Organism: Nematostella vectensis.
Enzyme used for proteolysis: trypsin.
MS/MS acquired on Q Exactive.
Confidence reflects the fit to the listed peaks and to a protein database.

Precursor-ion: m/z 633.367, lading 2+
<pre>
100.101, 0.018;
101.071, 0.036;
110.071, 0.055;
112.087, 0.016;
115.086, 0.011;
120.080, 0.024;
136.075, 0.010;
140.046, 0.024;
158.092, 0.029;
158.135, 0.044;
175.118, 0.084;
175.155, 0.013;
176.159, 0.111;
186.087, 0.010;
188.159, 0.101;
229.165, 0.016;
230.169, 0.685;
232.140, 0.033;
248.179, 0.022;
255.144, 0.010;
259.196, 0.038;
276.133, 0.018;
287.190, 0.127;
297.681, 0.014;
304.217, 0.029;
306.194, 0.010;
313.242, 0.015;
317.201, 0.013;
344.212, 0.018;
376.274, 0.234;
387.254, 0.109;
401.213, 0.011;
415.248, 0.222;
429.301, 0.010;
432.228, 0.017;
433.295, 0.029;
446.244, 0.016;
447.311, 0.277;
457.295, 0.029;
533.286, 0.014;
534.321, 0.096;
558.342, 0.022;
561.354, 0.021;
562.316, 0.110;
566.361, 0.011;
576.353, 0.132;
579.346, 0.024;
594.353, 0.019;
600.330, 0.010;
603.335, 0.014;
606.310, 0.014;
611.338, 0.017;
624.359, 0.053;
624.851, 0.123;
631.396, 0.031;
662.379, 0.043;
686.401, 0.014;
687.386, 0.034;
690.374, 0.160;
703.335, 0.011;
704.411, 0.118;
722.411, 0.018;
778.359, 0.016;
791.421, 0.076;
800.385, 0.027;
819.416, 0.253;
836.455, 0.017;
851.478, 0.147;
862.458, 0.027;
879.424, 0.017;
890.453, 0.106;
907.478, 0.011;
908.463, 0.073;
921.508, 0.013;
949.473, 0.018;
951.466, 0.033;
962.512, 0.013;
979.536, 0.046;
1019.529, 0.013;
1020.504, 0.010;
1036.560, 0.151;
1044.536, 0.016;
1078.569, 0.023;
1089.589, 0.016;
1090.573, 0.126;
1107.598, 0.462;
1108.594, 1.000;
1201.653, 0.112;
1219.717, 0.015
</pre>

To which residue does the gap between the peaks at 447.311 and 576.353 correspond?
The gap comes to 129.042. The residue that fits is glutamate (E), residue mass 129.043.

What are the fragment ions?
[(376.274, "y1"), (447.311, "y2"), (576.353, "y3"), (704.411, "y4"), (851.478, "y5"), (979.536, "y6"), (287.190, "b1"), (415.248, "b2"), (562.316, "b3"), (690.374, "b4"), (819.416, "b5"), (890.453, "b6"), (429.301, "y2-H2O"), (558.342, "y3-H2O"), (686.401, "y4-H2O"), (687.386, "y4-NH3"), (962.512, "y6-NH3"), (259.196, "a1"), (387.254, "a2"), (534.321, "a3"), (662.379, "a4"), (791.421, "a5"), (862.458, "a6"), (624.359, "parent-H2O^2"), (624.851, "parent-NH3^2"), (101.071, "Q immonium"), (120.080, "F immonium"), (230.169, "tag ion")]

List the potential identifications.
#1 [+229.1629]-GQFQEAK[+229.1629], 0.99

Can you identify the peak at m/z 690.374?
mz=690.374; ion=b4; description=the first 4 residues (GQFQ), charge 1+

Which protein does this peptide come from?
Cilia- and flagella-associated protein 70 (NEMVEDRAFT_v1g158977, A7RI59), residues 915 to 921.